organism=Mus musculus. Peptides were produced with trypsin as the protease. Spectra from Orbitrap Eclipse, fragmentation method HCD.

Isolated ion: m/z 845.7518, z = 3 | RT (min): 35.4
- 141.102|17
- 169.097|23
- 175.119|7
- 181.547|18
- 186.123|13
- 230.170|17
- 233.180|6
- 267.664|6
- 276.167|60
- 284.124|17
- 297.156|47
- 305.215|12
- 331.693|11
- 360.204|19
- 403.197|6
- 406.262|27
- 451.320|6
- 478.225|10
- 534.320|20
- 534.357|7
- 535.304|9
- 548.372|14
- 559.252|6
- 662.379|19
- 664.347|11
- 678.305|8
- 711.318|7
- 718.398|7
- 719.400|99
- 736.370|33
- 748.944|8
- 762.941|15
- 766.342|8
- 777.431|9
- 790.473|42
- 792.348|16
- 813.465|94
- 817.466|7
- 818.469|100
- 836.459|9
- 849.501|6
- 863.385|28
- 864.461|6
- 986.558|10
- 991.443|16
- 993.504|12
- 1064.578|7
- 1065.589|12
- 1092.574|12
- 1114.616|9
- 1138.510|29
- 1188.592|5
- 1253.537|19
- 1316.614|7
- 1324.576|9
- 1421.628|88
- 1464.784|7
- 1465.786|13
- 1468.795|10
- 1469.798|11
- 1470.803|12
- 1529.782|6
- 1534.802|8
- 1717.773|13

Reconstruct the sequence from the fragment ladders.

With m/z 845.7518 and charge 3+, the precursor has a neutral mass of 2534.234 Da.

y series | from C-terminus | start H2O + H+ (19.018):
y1 175.119: +156.101 = R
y2 276.167: +101.048 = T
y4 478.225: +202.058 = possibly A + M, or D + S
y6 678.305: +200.080 = possibly A + E
y7 792.348: +114.043 = N
y8 863.385: +71.037 = A
y9 991.443: +128.058 = Q
y10 1138.510: +147.067 = F
y11 1253.537: +115.027 = D
y12 1324.576: +71.039 = A
y13 1421.628: +97.052 = P
y? 1717.773: +296.145 = an open gap
Whole peptide (MH+) minus the last y ion: 817.47 = an open gap

b-ion ladder, read starting at the N-terminus, from a single proton (1.007):
b1 406.262: +405.255 = T with the terminal +304.21
b2 534.320: +128.058 = Q
b3 662.379: +128.059 = Q
b4 719.400: +57.021 = G
b5 818.469: +99.069 = V
b7 986.558: +168.089 = possibly A + P
b8 1114.616: +128.058 = Q

From these steps alone: (tmtpro)-TQQGV<168.089>QPADFQAN<200.080><202.058>TR.

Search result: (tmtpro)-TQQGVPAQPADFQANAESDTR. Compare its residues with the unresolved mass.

Gap 168.089 -> PA (168.090)
Gap 200.080 -> AE (200.080)
Gap 202.058 -> SD (202.059)
Its calculated mass is 2534.232 Da, and the precursor gives 2534.234.

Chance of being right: 0.99
Interpreted peaks: 141.102 (internal-PA-CO), 169.097 (internal-PA), 175.119 (y1), 276.167 (y2), 284.124 (internal-PAD), 297.156 (internal-PAQ), 305.215 (whole tag), 406.262 (b1), 478.225 (y4), 534.320 (b2), 559.252 (internal-PADFQ), 662.379 (b3), 678.305 (y6), 711.318 (y13 2+), 719.400 (b4), 766.342 (y14-H2O 2+), 790.473 (a5), 792.348 (y7), 818.469 (b5), 863.385 (y8), 986.558 (b7), 991.443 (y9), 1114.616 (b8), 1138.510 (y10), 1253.537 (y11), 1324.576 (y12), 1421.628 (y13), 1717.773 (y16)